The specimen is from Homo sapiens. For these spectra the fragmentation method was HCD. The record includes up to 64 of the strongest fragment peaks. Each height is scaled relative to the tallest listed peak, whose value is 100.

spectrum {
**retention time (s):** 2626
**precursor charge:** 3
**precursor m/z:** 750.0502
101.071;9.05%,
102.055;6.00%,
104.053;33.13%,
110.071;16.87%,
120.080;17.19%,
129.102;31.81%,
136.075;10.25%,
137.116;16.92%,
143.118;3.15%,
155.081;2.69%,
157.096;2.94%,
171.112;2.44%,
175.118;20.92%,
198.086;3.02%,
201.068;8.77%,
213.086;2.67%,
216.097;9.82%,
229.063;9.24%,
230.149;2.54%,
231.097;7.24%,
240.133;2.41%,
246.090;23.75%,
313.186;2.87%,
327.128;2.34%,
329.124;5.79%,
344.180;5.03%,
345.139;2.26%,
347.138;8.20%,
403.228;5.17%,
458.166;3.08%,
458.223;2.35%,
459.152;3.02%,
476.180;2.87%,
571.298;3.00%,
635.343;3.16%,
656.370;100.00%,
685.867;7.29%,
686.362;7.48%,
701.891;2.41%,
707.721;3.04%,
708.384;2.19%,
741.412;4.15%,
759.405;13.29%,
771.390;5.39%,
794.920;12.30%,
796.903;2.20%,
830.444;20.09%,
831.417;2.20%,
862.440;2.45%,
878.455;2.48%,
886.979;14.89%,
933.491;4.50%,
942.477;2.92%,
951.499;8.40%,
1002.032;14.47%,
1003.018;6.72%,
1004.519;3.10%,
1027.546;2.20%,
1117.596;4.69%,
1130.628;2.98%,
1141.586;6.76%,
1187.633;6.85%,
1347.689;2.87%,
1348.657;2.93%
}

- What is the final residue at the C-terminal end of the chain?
  Arginine, written R.

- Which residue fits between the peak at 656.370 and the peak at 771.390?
  The step is 115.020; aspartate (D) has residue mass 115.027 and matches it.

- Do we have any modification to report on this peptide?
  No reportable modification.

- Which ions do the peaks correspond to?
  656.370 is y6, 104.053 is imm(M), 129.102 is internal GV-CO, 246.090 is b2, 175.118 is y1, 830.444 is y15 2+, 120.080 is imm(F), 886.979 is y16 2+, 1002.032 is y18 2+, 759.405 is y13 2+, 794.920 is y14 2+, 216.097 is internal NT, 229.063 is b2-NH3, 101.071 is imm(Q), 951.499 is y17 2+, 347.138 is b3, 686.362 is y12 2+ isotope, 685.867 is y12 2+, 231.097 is internal TE, 1141.586 is y10, 102.055 is imm(E), 329.124 is b3-H2O, 771.390 is y7, 403.228 is y3, 344.180 is internal TEL, 635.343 is y11 2+, 458.166 is b4-H2O, 198.086 is internal NT-H2O, 459.152 is b4-NH3, 571.298 is y10 2+, 157.096 is internal GV, 476.180 is b4, 155.081 is internal PG, 213.086 is internal DP, 230.149 is internal TK, 458.223 is internal NTEL, 327.128 is internal NTE-H2O, 345.139 is internal NTE, 796.903 is b14 2+, 1027.546 is y9

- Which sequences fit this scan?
  MNTELAAFTKNQKDPGVLDR
How sure: confident, 99%

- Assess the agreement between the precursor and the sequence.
  The m/z calculates to 750.0512, so the error is -1.3 ppm.

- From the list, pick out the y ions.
  y1, y3, y6, y7, y9, y10, y11, y12, y13, y14, y15, y16, y17 and y18.

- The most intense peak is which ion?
  Peak at m/z 656.370, assigned y6: the last 6 residues (PGVLDR), charge 1+.